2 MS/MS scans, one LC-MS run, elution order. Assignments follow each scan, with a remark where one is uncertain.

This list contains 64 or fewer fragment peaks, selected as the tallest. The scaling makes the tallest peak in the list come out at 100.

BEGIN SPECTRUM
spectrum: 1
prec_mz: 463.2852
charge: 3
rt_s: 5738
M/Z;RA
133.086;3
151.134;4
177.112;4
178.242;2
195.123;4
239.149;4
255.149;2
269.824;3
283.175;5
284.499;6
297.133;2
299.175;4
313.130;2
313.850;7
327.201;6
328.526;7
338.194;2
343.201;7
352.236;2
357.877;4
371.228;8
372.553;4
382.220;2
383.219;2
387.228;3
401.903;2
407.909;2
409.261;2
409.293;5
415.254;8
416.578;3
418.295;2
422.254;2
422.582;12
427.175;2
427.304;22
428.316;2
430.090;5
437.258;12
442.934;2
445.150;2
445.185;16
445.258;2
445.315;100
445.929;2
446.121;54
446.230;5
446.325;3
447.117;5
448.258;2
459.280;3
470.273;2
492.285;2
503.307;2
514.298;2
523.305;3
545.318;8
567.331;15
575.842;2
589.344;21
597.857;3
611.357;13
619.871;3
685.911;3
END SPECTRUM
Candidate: not identified

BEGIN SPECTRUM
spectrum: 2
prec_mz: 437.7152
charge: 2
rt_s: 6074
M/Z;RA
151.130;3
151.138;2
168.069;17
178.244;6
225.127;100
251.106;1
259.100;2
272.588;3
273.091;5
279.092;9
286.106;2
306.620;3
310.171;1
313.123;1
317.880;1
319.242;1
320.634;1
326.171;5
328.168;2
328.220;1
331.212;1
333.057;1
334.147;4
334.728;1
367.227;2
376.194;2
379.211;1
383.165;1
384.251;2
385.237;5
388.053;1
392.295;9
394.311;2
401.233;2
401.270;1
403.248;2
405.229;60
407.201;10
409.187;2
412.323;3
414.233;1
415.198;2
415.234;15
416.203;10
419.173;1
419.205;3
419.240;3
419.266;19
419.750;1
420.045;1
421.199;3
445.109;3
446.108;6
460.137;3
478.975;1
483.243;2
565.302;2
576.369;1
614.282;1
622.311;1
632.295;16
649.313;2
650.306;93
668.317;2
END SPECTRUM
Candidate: no peptide assigned

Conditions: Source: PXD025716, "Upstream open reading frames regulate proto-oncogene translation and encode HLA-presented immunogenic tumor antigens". The sample derives from Homo sapiens. Sample conditions: material: CD34-enriched hematopoietic progenitor cells from mobilized blood; clinical group: benign (no hematological malignancy); extract: HLA class I peptides (W6/32 immunoaffinity); method: nano-LC-MS/MS, Orbitrap Fusion Lumos, CID, positive. Peptides analyzed as is, no protease digest. The technique used to fragment the peptides was CID.